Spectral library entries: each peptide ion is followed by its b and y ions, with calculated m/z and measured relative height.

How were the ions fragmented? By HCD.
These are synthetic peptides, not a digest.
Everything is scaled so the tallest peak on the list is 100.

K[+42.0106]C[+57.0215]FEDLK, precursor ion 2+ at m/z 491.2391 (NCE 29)
1) 147.113   55 = y1
2) 260.197   59 = y2
3) 331.143   53 = b2
4) 375.224   26 = y3
5) 406.186   1 = y6++
6) 478.212   17 = b3
7) 504.266   20 = y4
8) 607.254   12 = b4
9) 651.335   100 = y5
10) 722.281   37 = b5
11) 811.365   77 = y6
12) 835.365   3 = b6

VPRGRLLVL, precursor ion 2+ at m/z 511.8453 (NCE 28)
1) 132.102   48 = y1
2) 197.128   7 = b2
3) 231.170   32 = y2
4) 283.680   22 = b5++
5) 340.222   11 = b6++
6) 353.230   17 = b3
7) 396.764   35 = b7++
8) 413.785   46 = y7++
9) 446.298   100 = b8++
10) 462.311   61 = y8++
11) 670.461   43 = y6

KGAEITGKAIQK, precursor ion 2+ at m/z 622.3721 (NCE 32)
1) 147.113   38 = y1
2) 186.124   29 = b2
3) 257.161   80 = b3
4) 275.171   57 = y2
5) 373.232   5 = y7++
6) 386.203   35 = b4
7) 388.255   25 = y3
8) 428.748   28 = b9++
9) 459.293   38 = y4
10) 485.290   15 = b10++
11) 494.295   6 = y9++
12) 499.287   49 = b5
13) 529.814   12 = y10++
14) 549.319   25 = b11++
15) 558.325   77 = y11++
16) 600.335   40 = b6
17) 644.409   49 = y6
18) 657.357   26 = b7
19) 745.457   89 = y7
20) 785.452   46 = b8
21) 856.489   68 = b9
22) 858.541   51 = y8
23) 969.573   97 = b10
24) 987.583   23 = y9
25) 1058.620   20 = y10
26) 1097.631   25 = b11
27) 1115.642   100 = y11

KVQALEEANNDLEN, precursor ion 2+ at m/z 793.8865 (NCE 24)
1) 133.061   27 = y1
2) 228.171   6 = b2
3) 262.103   53 = y2
4) 356.229   21 = b3
5) 375.187   15 = y3
6) 427.266   21 = b4
7) 490.214   5 = y4
8) 492.261   2 = b9++
9) 540.350   64 = b5
10) 549.283   8 = b10++
11) 604.257   7 = y5
12) 606.796   100 = b11++
13) 663.338   38 = b12++
14) 669.393   49 = b6
15) 718.300   12 = y6
16) 727.860   58 = b13++
17) 789.337   13 = y7
18) 798.436   36 = b7
19) 869.473   36 = b8
20) 918.380   11 = y8
21) 983.516   21 = b9
22) 1047.422   12 = y9
23) 1097.559   14 = b10
24) 1160.507   4 = y10
25) 1212.585   44 = b11
26) 1231.544   3 = y11
27) 1325.670   49 = b12
28) 1359.602   2 = y12
29) 1454.712   8 = b13